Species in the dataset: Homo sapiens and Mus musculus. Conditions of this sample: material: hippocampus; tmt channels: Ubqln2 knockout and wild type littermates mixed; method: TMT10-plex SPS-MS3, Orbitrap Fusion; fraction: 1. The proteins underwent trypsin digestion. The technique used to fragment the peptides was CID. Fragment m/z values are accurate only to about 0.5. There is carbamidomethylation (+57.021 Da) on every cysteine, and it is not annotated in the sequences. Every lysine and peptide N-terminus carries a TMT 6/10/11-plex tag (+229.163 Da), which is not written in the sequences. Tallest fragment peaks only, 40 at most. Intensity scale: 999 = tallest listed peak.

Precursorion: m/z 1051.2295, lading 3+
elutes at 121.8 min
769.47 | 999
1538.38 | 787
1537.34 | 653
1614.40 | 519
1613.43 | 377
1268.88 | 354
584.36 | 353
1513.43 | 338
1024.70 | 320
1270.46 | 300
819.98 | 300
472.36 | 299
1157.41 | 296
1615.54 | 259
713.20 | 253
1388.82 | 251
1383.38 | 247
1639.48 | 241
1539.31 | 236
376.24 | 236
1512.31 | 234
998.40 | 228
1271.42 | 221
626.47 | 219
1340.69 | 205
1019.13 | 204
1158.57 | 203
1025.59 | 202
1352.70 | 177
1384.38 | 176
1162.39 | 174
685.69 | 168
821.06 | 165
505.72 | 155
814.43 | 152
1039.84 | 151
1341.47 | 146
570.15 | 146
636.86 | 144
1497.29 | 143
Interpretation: NQPGSTLTEILETPATGQQELEHAK as its M+1 isotope
Match confidence: 0.90
Alternative assignments: -
PTMs: only the fixed ones
Molecular formula: C130[13C]8H226N34[15N]2O47
Calculated monoisotopic mass: 3149.6610 Da
Intensity explained: 38%
Neutral mass: 3150.667 Da (M+1 peak)
Fragment matches: y1+ (376.24), y3+ (584.36), y10++ (685.69), y4+ or b5+ (713.20), y12++ (769.47), b6+ (814.43), y13++ (819.98), b9+ (1157.41), b9+ isotope (1158.57), b10+ (1270.46), b10+ isotope (1271.42), y23++ (1340.69), b23++ (1352.70), b11+ (1383.38), b11+ isotope (1384.38)